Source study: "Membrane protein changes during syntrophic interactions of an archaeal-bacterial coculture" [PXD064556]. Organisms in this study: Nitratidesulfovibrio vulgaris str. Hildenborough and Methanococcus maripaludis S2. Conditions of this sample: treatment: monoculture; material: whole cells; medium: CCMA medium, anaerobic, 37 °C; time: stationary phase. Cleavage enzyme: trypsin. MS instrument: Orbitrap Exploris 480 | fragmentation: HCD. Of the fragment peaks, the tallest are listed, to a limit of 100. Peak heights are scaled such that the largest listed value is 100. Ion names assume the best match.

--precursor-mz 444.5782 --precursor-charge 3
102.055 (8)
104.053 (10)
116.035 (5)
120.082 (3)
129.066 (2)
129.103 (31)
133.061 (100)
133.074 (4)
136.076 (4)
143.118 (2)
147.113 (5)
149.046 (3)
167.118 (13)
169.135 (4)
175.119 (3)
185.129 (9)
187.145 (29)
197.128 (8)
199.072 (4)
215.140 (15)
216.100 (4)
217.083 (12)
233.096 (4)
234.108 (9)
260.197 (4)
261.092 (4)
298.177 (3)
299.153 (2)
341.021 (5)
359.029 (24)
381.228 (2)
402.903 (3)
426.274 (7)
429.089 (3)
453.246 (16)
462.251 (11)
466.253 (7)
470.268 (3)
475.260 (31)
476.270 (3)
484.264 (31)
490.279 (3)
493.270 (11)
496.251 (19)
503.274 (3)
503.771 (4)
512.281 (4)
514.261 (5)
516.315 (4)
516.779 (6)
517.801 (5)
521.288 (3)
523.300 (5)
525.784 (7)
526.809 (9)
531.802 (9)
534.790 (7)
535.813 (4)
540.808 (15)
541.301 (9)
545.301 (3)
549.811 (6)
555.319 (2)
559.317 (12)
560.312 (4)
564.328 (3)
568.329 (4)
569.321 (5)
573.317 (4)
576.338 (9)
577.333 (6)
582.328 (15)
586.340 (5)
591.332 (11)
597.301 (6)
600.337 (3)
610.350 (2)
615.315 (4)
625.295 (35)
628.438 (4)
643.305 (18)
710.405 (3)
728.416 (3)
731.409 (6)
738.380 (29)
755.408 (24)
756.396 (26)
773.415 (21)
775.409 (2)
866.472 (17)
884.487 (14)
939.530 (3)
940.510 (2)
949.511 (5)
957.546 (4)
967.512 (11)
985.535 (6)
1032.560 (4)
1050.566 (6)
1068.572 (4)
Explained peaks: a1 (102.055); y1-NH3 (116.035); y1 (133.061); a2 (215.140); y2-H2O (216.100); y2-NH3 (217.083); y2 (234.108); b3-H2O (381.228); b8-H2O++ (484.264); b8++ (493.270); b4-H2O (496.251); b4 (514.261); b9-H2O++ (540.808); b9-NH3++ (541.301); y9++ (545.301); b9++ (549.811); y5 (576.338); b10-H2O++ (591.332); b10++ (600.337); a5 (615.315); b5-H2O (625.295); b5 (643.305); b6-H2O (738.380); b6 (756.396); b7-H2O (866.472); b7 (884.487); b8 (985.535)
Possible peptides:
* ELRDELKTLTN, 0.99
PTMs: none | Precursor error: +2.6 ppm | Explained intensity: 46% | Bond coverage: 8 of 10 | Protein: GTP cyclohydrolase MptA (mptA, Q6M183) | Residues: 305-315 | Precursor neutral mass: 1330.713 Da | Stretches of unproven order: E1-L2, R3-D4